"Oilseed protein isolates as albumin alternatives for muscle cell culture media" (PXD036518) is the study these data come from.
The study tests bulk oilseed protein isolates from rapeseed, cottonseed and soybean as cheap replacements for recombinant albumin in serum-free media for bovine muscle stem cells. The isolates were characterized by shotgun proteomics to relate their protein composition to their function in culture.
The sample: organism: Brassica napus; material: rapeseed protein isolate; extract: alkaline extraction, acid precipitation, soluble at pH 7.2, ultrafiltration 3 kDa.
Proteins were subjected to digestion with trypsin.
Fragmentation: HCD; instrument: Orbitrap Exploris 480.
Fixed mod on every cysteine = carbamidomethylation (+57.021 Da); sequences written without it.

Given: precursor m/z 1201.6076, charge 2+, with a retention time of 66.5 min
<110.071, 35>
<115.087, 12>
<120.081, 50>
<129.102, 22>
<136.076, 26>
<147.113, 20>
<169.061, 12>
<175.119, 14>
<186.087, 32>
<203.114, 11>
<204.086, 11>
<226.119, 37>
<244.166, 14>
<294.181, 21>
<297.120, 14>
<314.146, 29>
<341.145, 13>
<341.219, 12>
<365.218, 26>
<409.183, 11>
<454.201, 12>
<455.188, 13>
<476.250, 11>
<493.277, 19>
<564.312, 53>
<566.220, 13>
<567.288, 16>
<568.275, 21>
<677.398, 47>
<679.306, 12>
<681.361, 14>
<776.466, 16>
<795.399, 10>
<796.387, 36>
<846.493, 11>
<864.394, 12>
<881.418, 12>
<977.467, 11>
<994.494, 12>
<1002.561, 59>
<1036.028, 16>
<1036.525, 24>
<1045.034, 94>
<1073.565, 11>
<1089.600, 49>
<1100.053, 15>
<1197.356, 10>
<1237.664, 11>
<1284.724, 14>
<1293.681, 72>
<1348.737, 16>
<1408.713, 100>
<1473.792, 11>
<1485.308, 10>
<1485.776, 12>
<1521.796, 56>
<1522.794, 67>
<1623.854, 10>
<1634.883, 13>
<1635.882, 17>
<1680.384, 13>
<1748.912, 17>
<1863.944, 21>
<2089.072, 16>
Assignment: GQQPQN(deam)NILN(deam)GFSPEVLAQAFK
Probability: 0.90
Lower-ranked matches: GQQPQNN(deam)ILN(deam)GFSPEVLAQAFK [0.05]
Localization is not certain.
Formula: C107H164N28O35 | Calculated monoisotopic mass: 2401.1914 Da | Mass error: +3.9 ppm | Matched intensity: 75% | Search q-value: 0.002 | Measured neutral mass: 2401.201 Da
Fragment matches for the leading candidate: 120.081 -> imm F | 129.102 -> y1-H2O | 147.113 -> y1 | 169.061 -> b2-NH3 | 186.087 -> b2 | 226.119 -> internal QP | 294.181 -> y2 | 297.120 -> b3-NH3 | 314.146 -> b3 | 341.145 -> internal PQN(deam) | 341.219 -> internal NIL | 365.218 -> y3 | 455.188 -> internal PQN(deam)N | 476.250 -> y4-NH3 | 493.277 -> y4 | 564.312 -> y5 | 568.275 -> internal PQN(deam)NI | 677.398 -> y6 | 681.361 -> internal PQN(deam)NIL | 776.466 -> y7 | 881.418 -> b8 | 977.467 -> b9-NH3 | 994.494 -> b9 | 1002.561 -> y9 | 1036.028 -> y19-H2O²⁺ | 1036.525 -> y19-NH3²⁺ | 1045.034 -> y19²⁺ | 1089.600 -> y10 | 1100.053 -> y20-H2O²⁺ | 1293.681 -> y12 | 1408.713 -> y13 | 1521.796 -> y14 | 1522.794 -> y14 M+1 | 1634.883 -> y15 | 1635.882 -> y15 M+1 | 1748.912 -> y16 | 1863.944 -> y17 | 2089.072 -> y19